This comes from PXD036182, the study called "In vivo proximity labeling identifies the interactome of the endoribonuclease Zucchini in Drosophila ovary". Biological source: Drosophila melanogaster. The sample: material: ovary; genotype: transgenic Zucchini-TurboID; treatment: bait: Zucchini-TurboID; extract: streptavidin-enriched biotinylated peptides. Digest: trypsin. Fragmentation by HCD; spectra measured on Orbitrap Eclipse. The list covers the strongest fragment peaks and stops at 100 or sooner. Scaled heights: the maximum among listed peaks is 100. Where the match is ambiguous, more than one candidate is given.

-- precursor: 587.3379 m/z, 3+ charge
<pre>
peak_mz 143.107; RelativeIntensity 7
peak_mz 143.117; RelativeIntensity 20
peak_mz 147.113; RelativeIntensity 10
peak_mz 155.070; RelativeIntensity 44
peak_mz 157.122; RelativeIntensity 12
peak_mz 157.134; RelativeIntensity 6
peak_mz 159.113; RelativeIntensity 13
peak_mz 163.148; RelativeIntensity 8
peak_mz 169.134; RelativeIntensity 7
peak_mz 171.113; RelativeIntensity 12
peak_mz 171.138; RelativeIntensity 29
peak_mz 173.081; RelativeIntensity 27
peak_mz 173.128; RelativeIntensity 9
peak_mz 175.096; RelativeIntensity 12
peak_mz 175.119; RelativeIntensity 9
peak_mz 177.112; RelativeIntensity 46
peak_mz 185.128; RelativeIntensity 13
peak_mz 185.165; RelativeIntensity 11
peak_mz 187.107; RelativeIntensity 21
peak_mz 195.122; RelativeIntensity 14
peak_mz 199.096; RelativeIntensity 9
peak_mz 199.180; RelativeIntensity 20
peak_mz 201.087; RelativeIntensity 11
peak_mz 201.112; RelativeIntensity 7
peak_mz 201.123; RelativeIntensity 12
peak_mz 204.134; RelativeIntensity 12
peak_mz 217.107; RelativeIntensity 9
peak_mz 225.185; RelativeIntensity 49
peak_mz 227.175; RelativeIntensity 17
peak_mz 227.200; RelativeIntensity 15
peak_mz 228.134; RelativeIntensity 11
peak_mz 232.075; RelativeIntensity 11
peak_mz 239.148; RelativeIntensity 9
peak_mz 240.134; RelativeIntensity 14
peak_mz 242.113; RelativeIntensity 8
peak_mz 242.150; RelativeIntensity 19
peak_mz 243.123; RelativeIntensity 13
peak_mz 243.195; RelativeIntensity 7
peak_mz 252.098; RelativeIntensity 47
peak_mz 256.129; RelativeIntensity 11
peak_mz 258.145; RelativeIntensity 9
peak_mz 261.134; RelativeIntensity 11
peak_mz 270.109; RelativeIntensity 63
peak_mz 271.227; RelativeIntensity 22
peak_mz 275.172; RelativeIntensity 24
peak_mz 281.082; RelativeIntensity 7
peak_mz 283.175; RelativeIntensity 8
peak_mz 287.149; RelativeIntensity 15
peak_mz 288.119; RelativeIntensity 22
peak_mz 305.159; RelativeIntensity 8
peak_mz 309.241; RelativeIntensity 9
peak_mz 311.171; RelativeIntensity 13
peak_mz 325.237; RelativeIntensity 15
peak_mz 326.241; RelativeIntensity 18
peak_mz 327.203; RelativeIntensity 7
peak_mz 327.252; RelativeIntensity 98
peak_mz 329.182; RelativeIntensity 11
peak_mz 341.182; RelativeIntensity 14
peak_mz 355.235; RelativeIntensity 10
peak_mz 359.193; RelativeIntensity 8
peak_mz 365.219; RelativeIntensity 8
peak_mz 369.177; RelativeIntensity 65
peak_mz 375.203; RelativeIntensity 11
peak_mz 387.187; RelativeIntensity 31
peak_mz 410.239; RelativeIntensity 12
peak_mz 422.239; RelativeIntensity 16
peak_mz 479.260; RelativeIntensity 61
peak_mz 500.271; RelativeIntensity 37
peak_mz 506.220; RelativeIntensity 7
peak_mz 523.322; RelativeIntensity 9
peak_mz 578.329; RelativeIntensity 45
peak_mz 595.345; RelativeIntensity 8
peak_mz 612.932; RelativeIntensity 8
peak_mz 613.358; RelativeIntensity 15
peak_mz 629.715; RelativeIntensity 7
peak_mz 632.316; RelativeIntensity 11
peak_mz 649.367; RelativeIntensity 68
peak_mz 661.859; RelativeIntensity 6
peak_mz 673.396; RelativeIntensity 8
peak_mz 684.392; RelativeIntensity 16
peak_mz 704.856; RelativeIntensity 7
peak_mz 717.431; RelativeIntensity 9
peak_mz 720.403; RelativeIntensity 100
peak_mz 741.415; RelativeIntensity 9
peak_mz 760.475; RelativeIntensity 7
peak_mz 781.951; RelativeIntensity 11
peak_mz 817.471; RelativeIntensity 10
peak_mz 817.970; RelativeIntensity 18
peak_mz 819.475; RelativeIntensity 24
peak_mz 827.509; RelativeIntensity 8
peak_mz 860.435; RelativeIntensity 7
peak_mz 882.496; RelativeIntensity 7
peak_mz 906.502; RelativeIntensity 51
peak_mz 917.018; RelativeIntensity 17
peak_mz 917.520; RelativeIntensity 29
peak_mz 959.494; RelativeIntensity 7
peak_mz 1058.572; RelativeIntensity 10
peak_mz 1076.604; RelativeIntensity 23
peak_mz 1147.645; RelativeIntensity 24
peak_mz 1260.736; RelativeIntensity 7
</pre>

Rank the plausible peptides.
(+42.01)-ASSVILAGLSVAAVGFAGK
Estimated probability: 0.99

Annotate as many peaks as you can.
720.403: y8
649.367: y7
369.177: b4-18
270.109: b3-18
479.260: y5
906.502: y10
578.329: y6
500.271: b5
387.187: b4
1147.645: y13
275.172: y3
819.475: y9
1076.604: y12
288.119: b3
187.107: y2-17
199.180: internal-IL-28
143.117: internal-GL-28
242.150: internal-LAG
326.241: internal-VIL
227.175: internal-IL
422.239: y4
684.392: b7
613.358: b6
240.134: y5^2
185.128: internal-LA
410.239: y9^2
201.123: internal-LS
171.113: internal-GL
204.134: y2
201.087: b2
228.134: internal-AVG
329.182: internal-AGLS
375.203: internal-AVGF
147.113: y1
355.235: internal-ILAG
173.128: internal-LS-28
258.145: y3-17
741.415: b8
359.193: a4
595.345: b6-18
1260.736: y14
157.134: internal-LA-28

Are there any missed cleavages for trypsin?
Count: 0.

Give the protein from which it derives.
Mitochondrial import inner membrane translocase subunit TIM14 (Tim14, Q9VTJ8), residues 2 to 20.

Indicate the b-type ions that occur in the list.
b2, b3, b4, b5, b6, b7 and b8.